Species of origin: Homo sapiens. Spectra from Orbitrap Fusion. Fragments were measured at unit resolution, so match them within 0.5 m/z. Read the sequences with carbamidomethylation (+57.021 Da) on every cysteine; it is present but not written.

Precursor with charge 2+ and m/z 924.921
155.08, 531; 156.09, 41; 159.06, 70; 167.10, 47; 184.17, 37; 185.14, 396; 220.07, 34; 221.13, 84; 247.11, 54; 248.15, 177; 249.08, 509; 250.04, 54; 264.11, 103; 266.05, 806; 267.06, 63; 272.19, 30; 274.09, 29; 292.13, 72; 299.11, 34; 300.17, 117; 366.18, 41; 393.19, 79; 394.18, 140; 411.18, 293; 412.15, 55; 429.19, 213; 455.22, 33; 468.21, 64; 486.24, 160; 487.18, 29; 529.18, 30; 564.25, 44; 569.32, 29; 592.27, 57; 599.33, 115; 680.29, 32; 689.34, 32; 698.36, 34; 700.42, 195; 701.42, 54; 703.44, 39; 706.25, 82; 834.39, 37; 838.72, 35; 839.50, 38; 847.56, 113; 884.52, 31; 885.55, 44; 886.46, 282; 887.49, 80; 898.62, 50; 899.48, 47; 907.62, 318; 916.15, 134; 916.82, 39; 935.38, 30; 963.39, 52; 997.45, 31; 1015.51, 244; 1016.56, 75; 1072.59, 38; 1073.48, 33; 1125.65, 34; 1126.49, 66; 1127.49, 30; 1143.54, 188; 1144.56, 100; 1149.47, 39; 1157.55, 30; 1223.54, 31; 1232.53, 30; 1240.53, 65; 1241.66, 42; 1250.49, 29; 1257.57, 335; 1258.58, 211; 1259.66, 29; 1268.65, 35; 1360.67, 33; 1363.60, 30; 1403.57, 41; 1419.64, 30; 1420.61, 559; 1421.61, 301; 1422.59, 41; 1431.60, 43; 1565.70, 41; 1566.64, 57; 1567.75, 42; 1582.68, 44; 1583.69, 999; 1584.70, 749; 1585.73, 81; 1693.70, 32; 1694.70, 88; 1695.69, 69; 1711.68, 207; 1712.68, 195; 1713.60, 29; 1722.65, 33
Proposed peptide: HQYYNQEWTLWDR(+10) 99%
PTMs: a heavy SILAC label on R13
Elemental formula: C79[13C]6H111N19[15N]4O24
Matched intensity: 76%
Backbone bonds with an ion: 12 of 12
Protein's organism: Homo sapiens
Observed mass: 1847.827 Da
Peak identities:
159.06	Imm-W
167.10	y1-H2O
185.14	y1
248.15	b2-H2O
249.08	b2-NH3
266.05	b2
300.17	y2
411.18	b3-H2O
429.19	b3
468.21	y3-H2O
486.24	y3
487.18	y3 M+1
564.25	a4
592.27	b4
599.33	y4
689.34	b5-NH3
700.42	y5
701.42	y5 M+1
706.25	b5
834.39	b6
847.56	y12-H2O++
886.46	y6
887.49	y6 M+1
916.15	parent-H2O++
935.38	a7
963.39	b7
997.45	y7-H2O
1015.51	y7
1016.56	y7 M+1
1126.49	y8-NH3
1127.49	y8-NH3 M+1
1143.54	y8
1144.56	y8 M+1
1149.47	b8
1232.53	b9-H2O
1240.53	y9-NH3
1241.66	y9-NH3 M+1
1250.49	b9
1257.57	y9
1258.58	y9 M+1
1363.60	b10
1403.57	y10-NH3
1420.61	y10
1421.61	y10 M+1
1565.70	y11-H2O
1566.64	y11-NH3
1567.75	y11-NH3 M+1
1583.69	y11
1584.70	y11 M+1
1693.70	y12-H2O
1694.70	y12-NH3
1695.69	y12-NH3 M+1
1711.68	y12
1712.68	y12 M+1